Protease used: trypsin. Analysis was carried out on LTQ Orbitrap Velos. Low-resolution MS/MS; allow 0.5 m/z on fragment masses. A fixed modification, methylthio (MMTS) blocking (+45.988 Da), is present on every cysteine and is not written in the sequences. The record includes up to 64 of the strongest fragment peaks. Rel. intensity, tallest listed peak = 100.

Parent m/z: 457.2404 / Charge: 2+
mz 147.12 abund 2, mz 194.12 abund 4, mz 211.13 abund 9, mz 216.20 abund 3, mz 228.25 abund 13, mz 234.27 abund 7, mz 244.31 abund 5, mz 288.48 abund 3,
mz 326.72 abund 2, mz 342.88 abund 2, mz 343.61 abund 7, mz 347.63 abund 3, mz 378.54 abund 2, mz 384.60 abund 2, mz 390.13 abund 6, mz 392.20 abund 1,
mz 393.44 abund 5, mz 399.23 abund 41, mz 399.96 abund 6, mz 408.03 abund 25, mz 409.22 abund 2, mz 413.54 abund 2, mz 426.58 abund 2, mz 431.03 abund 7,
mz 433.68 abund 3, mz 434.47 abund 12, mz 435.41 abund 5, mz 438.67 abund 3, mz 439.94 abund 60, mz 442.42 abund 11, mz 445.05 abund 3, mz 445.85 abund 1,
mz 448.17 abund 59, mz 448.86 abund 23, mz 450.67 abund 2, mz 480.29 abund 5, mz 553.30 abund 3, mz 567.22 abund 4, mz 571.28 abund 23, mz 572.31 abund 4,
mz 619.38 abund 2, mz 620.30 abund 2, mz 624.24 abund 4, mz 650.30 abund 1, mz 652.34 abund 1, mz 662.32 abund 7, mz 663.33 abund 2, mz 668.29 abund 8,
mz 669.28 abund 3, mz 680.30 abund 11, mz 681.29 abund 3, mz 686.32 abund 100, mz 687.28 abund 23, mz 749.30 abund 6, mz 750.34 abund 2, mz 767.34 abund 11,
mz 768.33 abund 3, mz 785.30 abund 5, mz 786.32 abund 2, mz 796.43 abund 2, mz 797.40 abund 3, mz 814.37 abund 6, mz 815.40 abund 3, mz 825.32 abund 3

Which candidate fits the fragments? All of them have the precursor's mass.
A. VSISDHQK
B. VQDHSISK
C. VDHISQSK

Answer: B
The b and y ion matches total 5 for A, 16 for B and 8 for C.

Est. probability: 99%
Peaks accounted for:
ion	m/z
y1	147.12
y2	234.27
y4	434.47
y5	571.28
y6	686.32
y7	814.37
y7²⁺	408.03
b2	228.25
b4	480.29
b5	567.22
b6	680.30
b7	767.34
y2-H2O	216.20
y5-H2O	553.30
y6-H2O	668.29
y7-NH3	797.40
b2-NH3	211.13
b6-H2O	662.32
b7-H2O	749.30
precursor-H2O²⁺	448.17
y5 M+1	572.31
b6 M+1	681.29
y6 M+1	687.28
b7 M+1	768.33
y7 M+1	815.40